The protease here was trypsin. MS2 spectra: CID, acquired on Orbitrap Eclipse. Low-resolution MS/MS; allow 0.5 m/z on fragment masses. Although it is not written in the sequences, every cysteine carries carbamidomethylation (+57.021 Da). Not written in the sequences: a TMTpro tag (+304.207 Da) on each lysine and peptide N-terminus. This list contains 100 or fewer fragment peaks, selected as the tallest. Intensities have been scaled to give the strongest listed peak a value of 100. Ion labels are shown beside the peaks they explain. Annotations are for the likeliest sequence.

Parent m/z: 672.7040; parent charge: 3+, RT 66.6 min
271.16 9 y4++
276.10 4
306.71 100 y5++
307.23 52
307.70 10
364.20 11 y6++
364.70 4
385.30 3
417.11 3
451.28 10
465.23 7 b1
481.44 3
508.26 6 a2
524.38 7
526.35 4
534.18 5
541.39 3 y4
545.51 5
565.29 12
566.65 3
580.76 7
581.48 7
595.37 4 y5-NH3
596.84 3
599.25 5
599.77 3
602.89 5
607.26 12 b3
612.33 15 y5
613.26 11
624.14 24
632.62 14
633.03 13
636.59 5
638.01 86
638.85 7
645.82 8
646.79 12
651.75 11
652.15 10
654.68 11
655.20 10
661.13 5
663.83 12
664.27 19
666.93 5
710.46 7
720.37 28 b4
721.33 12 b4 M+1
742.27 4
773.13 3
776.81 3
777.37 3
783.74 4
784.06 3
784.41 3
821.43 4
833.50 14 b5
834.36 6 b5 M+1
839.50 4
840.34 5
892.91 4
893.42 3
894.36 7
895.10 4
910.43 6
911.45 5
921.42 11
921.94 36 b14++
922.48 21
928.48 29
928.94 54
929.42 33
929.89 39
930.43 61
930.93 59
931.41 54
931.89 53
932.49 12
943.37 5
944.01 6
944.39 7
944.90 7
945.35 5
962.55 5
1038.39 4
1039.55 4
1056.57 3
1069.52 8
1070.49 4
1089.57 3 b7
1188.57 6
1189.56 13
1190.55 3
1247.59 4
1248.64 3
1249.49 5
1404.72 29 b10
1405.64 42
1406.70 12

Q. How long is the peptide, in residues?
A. Length: 15 residues.

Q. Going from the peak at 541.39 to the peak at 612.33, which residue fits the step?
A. The residue matching the gap of 70.94 is alanine (A), residue mass 71.04.

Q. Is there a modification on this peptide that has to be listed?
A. None to report.

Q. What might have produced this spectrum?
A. CAALLQQAEDAPLRR
Conf.: 99%

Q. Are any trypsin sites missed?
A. n = 1; after R14.

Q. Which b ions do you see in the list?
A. b1, b3, b4, b5, b7, b10 and b14.

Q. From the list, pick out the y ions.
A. y4, y5 and y6.